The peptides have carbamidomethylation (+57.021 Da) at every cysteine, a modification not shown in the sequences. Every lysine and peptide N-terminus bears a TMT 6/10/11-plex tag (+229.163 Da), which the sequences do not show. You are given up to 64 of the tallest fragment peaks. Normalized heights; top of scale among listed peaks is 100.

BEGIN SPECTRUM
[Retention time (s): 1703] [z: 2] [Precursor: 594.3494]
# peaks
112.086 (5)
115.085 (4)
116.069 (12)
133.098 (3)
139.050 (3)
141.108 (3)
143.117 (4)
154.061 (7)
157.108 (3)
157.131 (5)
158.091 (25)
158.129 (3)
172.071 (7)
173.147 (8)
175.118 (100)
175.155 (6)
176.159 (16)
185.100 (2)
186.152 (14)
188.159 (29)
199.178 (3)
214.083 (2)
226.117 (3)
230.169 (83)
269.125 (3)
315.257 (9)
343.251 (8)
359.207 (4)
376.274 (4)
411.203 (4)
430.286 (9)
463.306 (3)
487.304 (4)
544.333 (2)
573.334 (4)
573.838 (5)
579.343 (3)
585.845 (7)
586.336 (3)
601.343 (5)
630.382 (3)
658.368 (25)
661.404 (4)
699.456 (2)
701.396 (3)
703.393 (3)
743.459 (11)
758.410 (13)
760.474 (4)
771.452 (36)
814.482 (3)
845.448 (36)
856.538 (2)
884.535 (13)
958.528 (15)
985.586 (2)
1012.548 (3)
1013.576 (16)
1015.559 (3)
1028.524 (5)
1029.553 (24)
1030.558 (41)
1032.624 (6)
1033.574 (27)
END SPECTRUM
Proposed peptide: ISGGGGLLER
Chance of being right: 99%
Modifications: only the fixed ones; Chemical formula: C48[13C]4H91N14[15N]O16; Explained intensity: 57%; From protein: Uroporphyrinogen decarboxylase (HaLaN_10514, A0A699Z6C7); Neutral mass: 1186.684 Da; Termini: one end was not made by the enzyme
Ions assigned: 175.12: y(1); 701.40: y(7); 758.41: y(8); 845.45: y(9); 343.25: b(1); 430.29: b(2); 487.30: b(3); 544.33: b(4); 601.34: b(5); 658.37: b(6); 771.45: b(7); 884.54: b(8); 1013.58: b(9); 157.11: y(1)-18; 158.09: y(1)-17; 315.26: a(1); 743.46: a(7); 856.54: a(8); 985.59: a(9); 172.07: int GGG; 112.09: immonium R-17; 230.17: tag ion

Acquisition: Recorded for this sample: organism: Haematococcus pluvialis; material: extracellular vesicles from culture medium; treatment: high light (350 µmol/m2/s) and sodium acetate (45 mM) stress; extract: exosome protein extraction kit, tryptic peptides; method: TMT labelling, HPLC fractionation, LC-MS/MS. The protease here was trypsin.